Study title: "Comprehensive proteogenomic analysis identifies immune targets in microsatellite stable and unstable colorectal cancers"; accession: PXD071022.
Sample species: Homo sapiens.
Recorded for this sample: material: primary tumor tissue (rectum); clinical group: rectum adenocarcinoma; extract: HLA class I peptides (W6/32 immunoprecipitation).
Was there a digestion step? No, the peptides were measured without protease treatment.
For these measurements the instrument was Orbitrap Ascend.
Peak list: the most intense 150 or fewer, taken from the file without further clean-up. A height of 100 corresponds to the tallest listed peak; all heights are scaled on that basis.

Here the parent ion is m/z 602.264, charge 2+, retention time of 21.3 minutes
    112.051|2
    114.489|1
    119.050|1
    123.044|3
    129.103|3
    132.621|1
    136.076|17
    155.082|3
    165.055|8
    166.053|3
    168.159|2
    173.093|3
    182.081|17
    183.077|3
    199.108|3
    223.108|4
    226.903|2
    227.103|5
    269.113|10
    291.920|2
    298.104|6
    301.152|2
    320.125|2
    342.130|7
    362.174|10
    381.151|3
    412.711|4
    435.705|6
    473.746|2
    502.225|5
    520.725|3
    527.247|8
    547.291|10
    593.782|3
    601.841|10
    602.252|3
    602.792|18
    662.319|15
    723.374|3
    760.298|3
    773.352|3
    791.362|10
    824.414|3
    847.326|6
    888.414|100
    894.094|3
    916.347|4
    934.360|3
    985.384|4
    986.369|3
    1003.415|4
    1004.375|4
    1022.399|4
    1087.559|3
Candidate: EADPEDGKPVM(+15.99)
Assignment confidence: firm
Other candidates: none close
Cleavages seen: 7 of 10
Taxon: Homo sapiens
Residues whose order the peaks leave open: E1-A2, G7-K8, P9-V10
Identified fragments:
  166.053 y1
  173.093 a2
  183.077 b2-18
  199.108 int PE-28
  227.103 int PE
  298.104 b3-18
  301.152 int DGK
  342.130 int DPE
  362.174 y3
  435.705 y8-18^2
  502.225 y9^2
  527.247 int PEDGK
  547.291 y5
  662.319 y6
  773.352 y7-18
  791.362 y7
  824.414 y8-64
  888.414 y8